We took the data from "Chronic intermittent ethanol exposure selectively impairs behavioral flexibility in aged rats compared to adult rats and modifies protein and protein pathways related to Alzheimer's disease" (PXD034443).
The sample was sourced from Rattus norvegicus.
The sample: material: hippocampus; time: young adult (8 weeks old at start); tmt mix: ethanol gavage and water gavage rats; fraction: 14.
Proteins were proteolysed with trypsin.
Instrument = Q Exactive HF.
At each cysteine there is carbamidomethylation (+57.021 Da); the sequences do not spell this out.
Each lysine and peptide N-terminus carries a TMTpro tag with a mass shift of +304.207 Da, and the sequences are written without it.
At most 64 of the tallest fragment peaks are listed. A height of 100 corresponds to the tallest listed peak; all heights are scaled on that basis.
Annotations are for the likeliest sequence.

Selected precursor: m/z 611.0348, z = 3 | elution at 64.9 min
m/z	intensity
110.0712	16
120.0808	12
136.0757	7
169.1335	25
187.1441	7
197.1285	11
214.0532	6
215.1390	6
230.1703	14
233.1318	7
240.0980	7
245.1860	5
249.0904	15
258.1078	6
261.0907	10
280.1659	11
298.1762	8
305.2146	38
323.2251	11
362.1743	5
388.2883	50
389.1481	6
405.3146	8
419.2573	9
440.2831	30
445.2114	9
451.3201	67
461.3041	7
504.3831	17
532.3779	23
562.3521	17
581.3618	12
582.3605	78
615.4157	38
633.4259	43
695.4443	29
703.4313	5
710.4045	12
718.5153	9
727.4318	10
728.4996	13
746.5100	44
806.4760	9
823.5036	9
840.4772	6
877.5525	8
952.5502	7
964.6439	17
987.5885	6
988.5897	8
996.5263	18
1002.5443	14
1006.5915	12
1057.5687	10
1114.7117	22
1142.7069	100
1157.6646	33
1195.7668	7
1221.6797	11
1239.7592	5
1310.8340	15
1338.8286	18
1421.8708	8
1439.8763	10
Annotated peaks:
Y immonium: 136.0757
y2+: 245.1860
cleaved tag: 305.2146
a1+: 440.2831
b2+: 581.3618
b3+: 710.4045
a4+: 1114.7117
b4+: 1142.7069
b5+: 1239.7592
a6+: 1310.8340
b6+: 1338.8286
b7-H2O+: 1421.8708
b7+: 1439.8763
Candidate: YLEKPVTM(ox)LL - 99%
PTMs: oxidation on M8; Chemical formula: C73[13C]14H145N13[15N]4O22S; Precursor error: +0.2 ppm; Source protein: Dihydrolipoyllysine-residue acetyltransferase component of pyruvate dehydrogenase complex, mitochondrial (Dlat, P08461); Species: Rattus norvegicus; Observed mass: 1830.083 Da; Order not fixed by the main ion series: Y1-L2